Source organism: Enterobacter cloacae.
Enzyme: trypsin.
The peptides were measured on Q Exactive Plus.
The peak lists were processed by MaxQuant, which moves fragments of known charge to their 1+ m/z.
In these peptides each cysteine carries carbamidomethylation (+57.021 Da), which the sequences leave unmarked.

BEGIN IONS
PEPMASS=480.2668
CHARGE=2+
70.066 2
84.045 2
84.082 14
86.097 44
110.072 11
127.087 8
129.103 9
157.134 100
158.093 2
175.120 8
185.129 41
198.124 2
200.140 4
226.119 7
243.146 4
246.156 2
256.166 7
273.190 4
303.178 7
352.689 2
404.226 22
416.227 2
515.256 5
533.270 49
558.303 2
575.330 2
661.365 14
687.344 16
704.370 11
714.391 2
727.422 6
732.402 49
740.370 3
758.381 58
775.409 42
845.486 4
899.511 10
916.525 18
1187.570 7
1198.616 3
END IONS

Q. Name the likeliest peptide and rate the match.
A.
- AIAK(carb)ETGAR, 0.90

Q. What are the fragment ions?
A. 84.045 is imm. E-H2O | 86.097 is imm. L/I | 157.134 is a2 | 158.093 is y1-NH3 | 175.120 is y1 | 185.129 is b2 | 243.146 is int(AK(carb)) | 246.156 is y2 | 256.166 is b3 | 303.178 is y3 | 352.689 is y6++ | 404.226 is y4 | 515.256 is y5-H2O | 533.270 is y5 | 687.344 is y6-NH3 | 704.370 is y6 | 758.381 is y7-NH3 | 775.409 is y7